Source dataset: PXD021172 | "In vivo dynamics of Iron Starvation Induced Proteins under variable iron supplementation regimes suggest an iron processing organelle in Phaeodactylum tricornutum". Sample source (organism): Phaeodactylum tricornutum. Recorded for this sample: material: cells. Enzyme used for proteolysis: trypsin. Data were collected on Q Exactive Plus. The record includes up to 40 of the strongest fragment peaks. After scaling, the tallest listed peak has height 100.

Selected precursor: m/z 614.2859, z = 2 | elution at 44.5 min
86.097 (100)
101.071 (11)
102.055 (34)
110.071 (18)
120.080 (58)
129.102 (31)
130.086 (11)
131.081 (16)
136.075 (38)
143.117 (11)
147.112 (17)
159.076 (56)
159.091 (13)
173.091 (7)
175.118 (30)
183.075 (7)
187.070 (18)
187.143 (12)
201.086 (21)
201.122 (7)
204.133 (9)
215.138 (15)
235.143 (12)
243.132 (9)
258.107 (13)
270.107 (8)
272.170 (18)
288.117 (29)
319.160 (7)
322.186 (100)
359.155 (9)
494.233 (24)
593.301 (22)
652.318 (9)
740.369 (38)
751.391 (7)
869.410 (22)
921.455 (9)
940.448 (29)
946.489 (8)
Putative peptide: TGEAEFVGDFR
Match confidence: 99%
Modified residues: none
Molecular formula: C54H78N14O19
Calculated monoisotopic mass: 1226.5568 Da
Explained intensity: 59%
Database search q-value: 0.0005
Order not fixed by the main ion series: T1-G2, G8-D9
Fragment matches:
322.186 → y(2)
120.080 → F immonium
159.076 → b(2)
740.369 → y(6)
102.055 → E immonium
175.118 → y(1)
288.117 → b(3)
940.448 → y(8)
494.233 → y(4)
869.410 → y(7)
593.301 → y(5)
201.086 → internal EA
187.070 → internal GE
131.081 → a(2)
258.107 → internal GEA
359.155 → b(4)
270.107 → b(3)-18
173.091 → internal EA-28
183.075 → internal EA-18